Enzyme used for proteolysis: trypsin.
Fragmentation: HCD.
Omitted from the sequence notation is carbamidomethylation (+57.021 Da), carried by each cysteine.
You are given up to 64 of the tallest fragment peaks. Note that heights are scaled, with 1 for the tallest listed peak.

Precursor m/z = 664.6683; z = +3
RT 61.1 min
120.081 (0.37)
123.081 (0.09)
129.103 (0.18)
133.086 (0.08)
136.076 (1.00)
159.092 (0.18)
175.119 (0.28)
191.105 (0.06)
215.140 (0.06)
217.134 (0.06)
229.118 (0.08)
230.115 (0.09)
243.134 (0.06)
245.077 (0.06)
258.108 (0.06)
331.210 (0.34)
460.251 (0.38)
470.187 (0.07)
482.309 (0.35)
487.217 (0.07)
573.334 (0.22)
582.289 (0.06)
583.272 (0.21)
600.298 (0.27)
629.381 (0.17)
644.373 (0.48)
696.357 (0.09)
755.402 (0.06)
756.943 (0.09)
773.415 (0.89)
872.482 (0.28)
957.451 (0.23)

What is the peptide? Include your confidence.
QETQLLEDYVEAIEGVR
Probability correct: 99%
Close rivals: nothing close

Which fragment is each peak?
  136.076 Imm-Y
  175.119 y1
  215.140 int(LE-CO)
  229.118 int(VE)
  230.115 a2
  243.134 int(LE)
  245.077 int(ED)
  258.108 b2
  331.210 y3
  460.251 y4
  470.187 b4-NH3
  487.217 b4
  573.334 y5
  582.289 b5-H2O
  583.272 b5-NH3
  600.298 b5
  644.373 y6
  696.357 b6-NH3
  755.402 y7-H2O
  773.415 y7
  872.482 y8
  957.451 b8

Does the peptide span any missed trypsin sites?
Zero.

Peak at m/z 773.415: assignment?
The ion y7 gives the peak at m/z 773.415; it corresponds to the last 7 residues (EAIEGVR), charge 1+.

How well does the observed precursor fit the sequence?
Calculation gives m/z 664.6689, hence an error of -0.8 ppm.

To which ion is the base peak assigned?
m/z 136.076 corresponds to Imm-Y, i.e. the immonium ion of tyrosine.